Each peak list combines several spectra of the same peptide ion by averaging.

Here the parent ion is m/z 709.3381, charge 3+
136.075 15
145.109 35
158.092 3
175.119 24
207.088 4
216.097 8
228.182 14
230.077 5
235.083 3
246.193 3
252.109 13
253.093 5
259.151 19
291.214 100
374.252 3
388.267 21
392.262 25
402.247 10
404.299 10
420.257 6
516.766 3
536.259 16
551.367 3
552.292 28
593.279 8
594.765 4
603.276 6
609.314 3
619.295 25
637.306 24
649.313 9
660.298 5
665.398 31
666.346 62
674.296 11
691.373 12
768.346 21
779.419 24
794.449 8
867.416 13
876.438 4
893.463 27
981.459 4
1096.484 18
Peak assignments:
| m/z | ion |
|---|---|
| 291.214 | y1 +K(+144.10) |
| 392.262 | y2 +T |
| 552.292 | y3 +C(+57.02) |
| 779.419 | y5 +IN |
| 893.463 | y6 +N |
| 259.151 | b1 +(+144.10)-N |
| 536.259 | b3 +YN |
| 637.306 | b4 +T |
| 768.346 | b5 +M |
| 867.416 | b6 +V |
| 981.459 | b7 +N |
| 1096.484 | b8 +D |
| 674.296 | b10^2 +HN |
| 374.252 | y2-H2O |
| 649.313 | y4-NH3 |
| 876.438 | y6-NH3 |
| 619.295 | b4-H2O |
| 609.314 | a4 |
| 216.097 | internal-NT |
| 230.077 | internal-ND |
| 252.109 | internal-HN |
| 253.093 | internal-DH |
| 136.075 | imm(Y) |
| 145.109 | cleaved tag |
Putative IDs:
- (+144.10)-NYNTMVNDHNINC(+57.02)TK(+144.10) [almost certain]
Modifications: an iTRAQ 4-plex tag on the N-terminus, carbamidomethylation on C13 and an iTRAQ 4-plex tag on K15 | Backbone bonds with an ion: 12 of 14

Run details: The sample originates from Plasmodium falciparum. Fragmentation: HCD.